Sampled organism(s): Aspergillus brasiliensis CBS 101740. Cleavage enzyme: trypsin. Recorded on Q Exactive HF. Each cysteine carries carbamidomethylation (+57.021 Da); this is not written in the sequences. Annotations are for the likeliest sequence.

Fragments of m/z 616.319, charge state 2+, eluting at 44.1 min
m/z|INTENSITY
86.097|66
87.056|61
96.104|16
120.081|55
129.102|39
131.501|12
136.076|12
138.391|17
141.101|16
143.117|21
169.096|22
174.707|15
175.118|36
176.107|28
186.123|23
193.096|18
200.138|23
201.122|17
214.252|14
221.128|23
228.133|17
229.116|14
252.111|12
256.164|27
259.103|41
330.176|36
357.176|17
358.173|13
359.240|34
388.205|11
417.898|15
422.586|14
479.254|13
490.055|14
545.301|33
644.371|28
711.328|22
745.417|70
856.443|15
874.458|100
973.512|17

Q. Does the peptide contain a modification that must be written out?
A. None.

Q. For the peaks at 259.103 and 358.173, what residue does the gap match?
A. Spacing 99.070 -> valine (V), residue mass 99.068.

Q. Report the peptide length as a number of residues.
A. 12 residues.

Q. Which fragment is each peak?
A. 175.118 is y1 +R, 359.240 is y3 +AL, 545.301 is y5 +AD, 644.371 is y6 +V, 745.417 is y7 +T, 874.458 is y8 +E, 259.103 is b3 +GSN, 358.173 is b4 +V, 856.443 is y8-H2O, 330.176 is a4, 357.176 is internal VADA, 86.097 is immonium L/I, 87.056 is immonium N

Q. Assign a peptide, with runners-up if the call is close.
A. GSNVETVADALR
Conf.: 99%

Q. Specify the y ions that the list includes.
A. y1, y3, y5, y6, y7 and y8.

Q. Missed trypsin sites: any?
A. It has none.